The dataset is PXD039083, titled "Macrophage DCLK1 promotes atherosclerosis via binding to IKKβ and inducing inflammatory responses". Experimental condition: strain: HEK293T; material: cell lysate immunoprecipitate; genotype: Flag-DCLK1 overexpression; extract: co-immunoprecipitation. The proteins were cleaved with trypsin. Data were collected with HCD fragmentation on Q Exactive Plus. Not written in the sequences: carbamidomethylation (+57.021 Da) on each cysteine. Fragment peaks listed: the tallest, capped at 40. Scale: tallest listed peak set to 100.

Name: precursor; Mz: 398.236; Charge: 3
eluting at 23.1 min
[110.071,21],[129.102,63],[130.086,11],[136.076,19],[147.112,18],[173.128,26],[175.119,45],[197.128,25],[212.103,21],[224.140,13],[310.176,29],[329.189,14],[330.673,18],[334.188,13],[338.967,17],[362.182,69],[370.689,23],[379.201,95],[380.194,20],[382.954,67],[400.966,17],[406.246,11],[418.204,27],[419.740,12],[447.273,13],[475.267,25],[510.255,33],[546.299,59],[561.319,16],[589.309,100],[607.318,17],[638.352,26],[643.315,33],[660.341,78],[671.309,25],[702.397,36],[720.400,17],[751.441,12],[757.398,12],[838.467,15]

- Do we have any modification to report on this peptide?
  No, none.

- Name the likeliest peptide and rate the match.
  #1 QLLSLKAEYK | 99%

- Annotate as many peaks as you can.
  y1-H2O at 129.10, y1-NH3 at 130.09, imm. Y at 136.08, y1 at 147.11, b2-H2O at 224.14, y2 at 310.18, y7++ at 419.74, y4 at 510.26, y5 at 638.35, y6 at 751.44, y7 at 838.47

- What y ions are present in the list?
  y1, y2, y4, y5, y6 and y7.